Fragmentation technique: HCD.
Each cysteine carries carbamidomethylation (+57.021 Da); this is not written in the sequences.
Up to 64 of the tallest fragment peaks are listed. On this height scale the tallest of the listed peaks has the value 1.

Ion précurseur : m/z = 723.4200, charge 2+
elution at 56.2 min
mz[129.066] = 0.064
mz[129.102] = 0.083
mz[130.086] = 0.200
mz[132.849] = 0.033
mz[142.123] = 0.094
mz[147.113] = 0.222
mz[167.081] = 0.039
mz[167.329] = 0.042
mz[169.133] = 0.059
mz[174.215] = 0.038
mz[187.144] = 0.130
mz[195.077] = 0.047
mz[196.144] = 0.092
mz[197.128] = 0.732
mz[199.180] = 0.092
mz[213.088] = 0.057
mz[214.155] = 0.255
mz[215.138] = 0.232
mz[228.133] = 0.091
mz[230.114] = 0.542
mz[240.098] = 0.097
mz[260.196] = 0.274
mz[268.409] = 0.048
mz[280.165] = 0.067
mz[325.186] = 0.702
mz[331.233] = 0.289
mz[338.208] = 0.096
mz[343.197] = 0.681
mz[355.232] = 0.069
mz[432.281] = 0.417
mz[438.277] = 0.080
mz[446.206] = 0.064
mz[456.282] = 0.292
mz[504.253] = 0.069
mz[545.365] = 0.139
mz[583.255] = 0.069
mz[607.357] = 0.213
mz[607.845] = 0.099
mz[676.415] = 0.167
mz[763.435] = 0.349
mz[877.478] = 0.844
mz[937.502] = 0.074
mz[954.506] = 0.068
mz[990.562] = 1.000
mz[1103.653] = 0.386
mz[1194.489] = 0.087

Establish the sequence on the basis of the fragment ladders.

The precursor sits at m/z 723.4200 with charge 2+, so the neutral mass is 1444.825 Da.

y ladder, starting at 19.018 for water plus a proton, read from the C-terminus:
y1 147.113: +128.095 = K
y2 260.196: +113.083 = L/I
y3 331.233: +71.037 = A
y4 432.281: +101.048 = T
y5 545.365: +113.084 = L/I
y7 763.435: +218.070 = a gap that may be A + M(+15.99), or M + S (this step gives no order)
y8 877.478: +114.043 = N
y9 990.562: +113.084 = L/I
y10 1103.653: +113.091 = L/I
How far from the last y ion to MH+? 342.18 = a gap that may be R + W (this step gives no order)

b ions in order from the N-terminus, measured from a proton (1.007):
b2 215.138: +214.131 = a gap that may be L/I + T (this step gives no order)
b3 343.197: +128.059 = Q
b4 456.282: +113.085 = L/I

The steps fix {214.131}QLLN{218.070}LTALK, where a mass stands for residues that they leave open. L stands for leucine or isoleucine, which have the same mass.

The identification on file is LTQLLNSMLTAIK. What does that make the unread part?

214.131: LT, 214.132 by calculation
218.070: SM, 218.073 by calculation
Its calculated mass is 1444.832 Da, and the precursor gives 1444.825.

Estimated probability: 99%
Marked peaks:
129.10	y_1-H2O
130.09	y_1-NH3
147.11	y_1
187.14	a_2
197.13	b_2-H2O
215.14	b_2
228.13	internal LN
230.11	internal TQ
260.20	y_2
325.19	b_3-H2O
331.23	y_3
343.20	b_3
355.23	internal QLL
432.28	y_4
446.21	internal LNSM
456.28	b_4
545.37	y_5
607.36	y_11-H2O(2+)
607.85	y_11-NH3(2+)
763.44	y_7
877.48	y_8
990.56	y_9
1103.65	y_10